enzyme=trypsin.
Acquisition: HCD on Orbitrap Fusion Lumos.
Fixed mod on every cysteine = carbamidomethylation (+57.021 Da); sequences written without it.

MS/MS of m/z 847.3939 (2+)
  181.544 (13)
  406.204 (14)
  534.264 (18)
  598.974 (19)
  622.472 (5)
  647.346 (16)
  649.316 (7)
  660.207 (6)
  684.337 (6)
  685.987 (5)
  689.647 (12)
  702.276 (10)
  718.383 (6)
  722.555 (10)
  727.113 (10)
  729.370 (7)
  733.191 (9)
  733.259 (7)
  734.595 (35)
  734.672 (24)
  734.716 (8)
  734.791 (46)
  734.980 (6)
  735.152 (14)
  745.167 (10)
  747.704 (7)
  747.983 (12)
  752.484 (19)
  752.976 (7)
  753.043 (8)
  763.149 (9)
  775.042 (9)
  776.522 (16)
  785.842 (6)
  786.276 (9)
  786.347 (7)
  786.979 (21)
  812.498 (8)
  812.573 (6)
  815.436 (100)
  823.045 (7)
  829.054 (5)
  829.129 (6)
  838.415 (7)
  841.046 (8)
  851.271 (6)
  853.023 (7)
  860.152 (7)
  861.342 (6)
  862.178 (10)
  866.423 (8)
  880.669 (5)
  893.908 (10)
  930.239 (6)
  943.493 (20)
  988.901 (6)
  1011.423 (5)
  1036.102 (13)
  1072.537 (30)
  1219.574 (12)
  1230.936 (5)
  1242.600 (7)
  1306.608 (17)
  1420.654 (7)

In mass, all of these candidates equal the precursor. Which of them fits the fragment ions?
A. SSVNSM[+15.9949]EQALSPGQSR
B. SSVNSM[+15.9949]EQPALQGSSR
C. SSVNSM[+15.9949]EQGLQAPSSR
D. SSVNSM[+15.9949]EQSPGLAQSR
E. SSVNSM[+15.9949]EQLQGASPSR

The answer is B. Ion matches (b and y): 6 for A, 10 for B, 6 for C, 6 for D and 6 for E.

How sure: secure, 99%
Fragment annotation:
815.44 → y8
1072.54 → y10
943.49 → y9
534.26 → y5
1306.61 → y12
647.35 → y6
406.20 → y4
1219.57 → y11
1242.60 → y12-CH4SO
1420.65 → y13
861.34 → b8-H2O
718.38 → y7